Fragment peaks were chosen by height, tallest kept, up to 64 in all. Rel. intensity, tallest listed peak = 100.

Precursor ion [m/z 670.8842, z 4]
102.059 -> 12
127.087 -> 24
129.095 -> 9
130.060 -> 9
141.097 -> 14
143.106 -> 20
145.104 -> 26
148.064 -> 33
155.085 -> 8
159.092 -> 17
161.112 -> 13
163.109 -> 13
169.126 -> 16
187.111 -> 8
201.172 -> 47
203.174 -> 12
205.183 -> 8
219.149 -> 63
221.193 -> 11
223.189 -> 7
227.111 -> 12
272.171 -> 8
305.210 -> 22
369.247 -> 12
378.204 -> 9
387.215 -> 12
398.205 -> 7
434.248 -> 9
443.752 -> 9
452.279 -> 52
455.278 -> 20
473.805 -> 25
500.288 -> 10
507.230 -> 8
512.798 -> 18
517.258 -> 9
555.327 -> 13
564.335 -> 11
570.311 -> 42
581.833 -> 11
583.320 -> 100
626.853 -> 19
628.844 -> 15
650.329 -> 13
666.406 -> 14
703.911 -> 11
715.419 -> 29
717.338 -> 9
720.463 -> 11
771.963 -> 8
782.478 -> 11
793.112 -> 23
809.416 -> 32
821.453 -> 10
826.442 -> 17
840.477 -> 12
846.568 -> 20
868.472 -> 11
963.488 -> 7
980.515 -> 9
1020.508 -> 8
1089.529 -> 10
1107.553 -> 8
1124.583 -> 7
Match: (+304.21)-K(+304.21)GDNDLPGLTDIEK(+304.21)PR
Match probability: 90%
Modified residues: an iTRAQ 8-plex tag on the N-terminus, an iTRAQ 8-plex tag on K1 and an iTRAQ 8-plex tag on K14
Chemical formula: C96[13C]21H198N31[15N]3O36
Error: -9.2 ppm
Order not fixed by the main ion series: K1-D3, N4-D5, P7-L9, T10-D11, I12-K14, P15-R16
Annotated peaks:
- 272.171: y2
- 305.210: intact tag
- 443.752: y13^4
- 455.278: b3^2
- 473.805: y5^2
- 581.833: y7^2
- 715.419: y10^2
- 771.963: y11^2
- 980.515: b13-17^2

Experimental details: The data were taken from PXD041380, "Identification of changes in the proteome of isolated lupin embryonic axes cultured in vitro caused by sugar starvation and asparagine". Species in the dataset: Lupinus albus and Lupinus mutabilis. Conditions of this sample: material: embryonic axes; time: 96 h in vitro culture; medium: Heller medium. Proteolysis was carried out with trypsin. MS instrument: Q Exactive.